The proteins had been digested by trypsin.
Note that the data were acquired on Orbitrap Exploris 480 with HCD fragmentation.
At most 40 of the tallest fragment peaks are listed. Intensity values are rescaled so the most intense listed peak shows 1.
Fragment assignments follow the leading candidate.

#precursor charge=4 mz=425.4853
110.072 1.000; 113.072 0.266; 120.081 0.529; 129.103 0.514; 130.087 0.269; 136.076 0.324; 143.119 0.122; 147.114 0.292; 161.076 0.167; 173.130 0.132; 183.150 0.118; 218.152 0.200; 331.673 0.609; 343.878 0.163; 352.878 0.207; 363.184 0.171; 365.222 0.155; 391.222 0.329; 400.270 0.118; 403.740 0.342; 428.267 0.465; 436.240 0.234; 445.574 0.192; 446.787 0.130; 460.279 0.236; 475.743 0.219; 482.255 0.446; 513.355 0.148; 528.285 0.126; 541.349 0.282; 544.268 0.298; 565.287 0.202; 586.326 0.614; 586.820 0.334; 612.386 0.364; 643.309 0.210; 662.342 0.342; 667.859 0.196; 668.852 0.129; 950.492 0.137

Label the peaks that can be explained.
immonium H 110.072, immonium F 120.081, y1-18 129.103, y1-17 130.087, immonium Y 136.076, y1 147.114, y2 218.152, b10^3 352.878, y9^3 363.184, y3 365.222, b11^3 391.222, a4 400.270, b8^2 403.740, b4 428.267, b12^3 445.574, b9^2 460.279, y8^2 475.743, a5 513.355, y4 528.285, b5 541.349, y9^2 544.268, b11^2 586.326, b6 612.386, y5 643.309, b12^2 667.859, y8 950.492

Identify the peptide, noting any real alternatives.
#1 IRSALAHGIHDYFAK, 0.99